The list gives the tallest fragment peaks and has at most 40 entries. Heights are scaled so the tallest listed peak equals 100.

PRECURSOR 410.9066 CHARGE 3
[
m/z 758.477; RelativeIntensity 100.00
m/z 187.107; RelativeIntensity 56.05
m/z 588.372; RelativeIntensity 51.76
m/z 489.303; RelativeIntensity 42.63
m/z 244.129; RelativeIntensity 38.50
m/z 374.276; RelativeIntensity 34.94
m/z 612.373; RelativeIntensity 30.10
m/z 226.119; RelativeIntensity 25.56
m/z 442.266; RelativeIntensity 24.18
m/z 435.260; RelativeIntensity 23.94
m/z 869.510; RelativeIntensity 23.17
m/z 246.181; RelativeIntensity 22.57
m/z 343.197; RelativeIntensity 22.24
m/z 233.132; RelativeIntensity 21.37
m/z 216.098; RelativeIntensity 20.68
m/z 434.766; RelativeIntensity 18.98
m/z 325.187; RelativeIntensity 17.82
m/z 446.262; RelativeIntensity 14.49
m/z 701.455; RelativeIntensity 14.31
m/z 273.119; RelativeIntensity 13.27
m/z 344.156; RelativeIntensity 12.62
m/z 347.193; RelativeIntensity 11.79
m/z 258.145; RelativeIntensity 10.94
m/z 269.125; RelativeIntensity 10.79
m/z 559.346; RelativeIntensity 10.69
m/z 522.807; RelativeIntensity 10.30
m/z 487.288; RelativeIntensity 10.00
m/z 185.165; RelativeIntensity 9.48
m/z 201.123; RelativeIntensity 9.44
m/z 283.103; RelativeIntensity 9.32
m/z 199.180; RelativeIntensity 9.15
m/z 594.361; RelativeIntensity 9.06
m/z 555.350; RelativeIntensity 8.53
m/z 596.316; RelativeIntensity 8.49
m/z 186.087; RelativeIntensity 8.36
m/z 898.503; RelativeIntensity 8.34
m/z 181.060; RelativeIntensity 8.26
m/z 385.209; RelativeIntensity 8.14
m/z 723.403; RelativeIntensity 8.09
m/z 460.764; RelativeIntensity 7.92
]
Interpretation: SVASQGLVDKVK
Reliability: 99%
Modified residues: none
Molecular formula: C53H95N15O18
Monoisotopic mass: 1229.6980 Da
Precursor error: +0.0 ppm
Matched intensity: 70%
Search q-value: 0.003
From protein: Bacteriochlorophyll c synthase (bchK, Q8KB06)
Residues: 29-40
Peptide ends: one end was not made by the enzyme
Order not shown by the fragments: S1-V2, S4-Q5, V11-K12
Fragment annotation: y2 at 246.181, y3 at 374.276, y4 at 489.303, y5 at 588.372, y6 at 701.455, y7 at 758.477, y9^2+ at 487.288, y10^2+ at 522.807, b2 at 187.107, b3 at 258.145, y8-NH3 at 869.510, y8-H2O^2+ at 434.766, y8-NH3^2+ at 435.260, internal QG at 186.087, internal SQ at 216.098, internal DK at 244.129, internal SQG at 273.119, internal VDK at 343.197, internal ASQG at 344.156, internal GLVD at 385.209, internal VDKV at 442.266

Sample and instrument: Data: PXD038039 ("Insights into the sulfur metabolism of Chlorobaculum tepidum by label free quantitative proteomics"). The sample originates from Chlorobaculum tepidum TLS. Recorded for this sample: material: extracellular sulfur globules; time: 40 hours post incubation. Enzyme: trypsin. Fragmentation by HCD.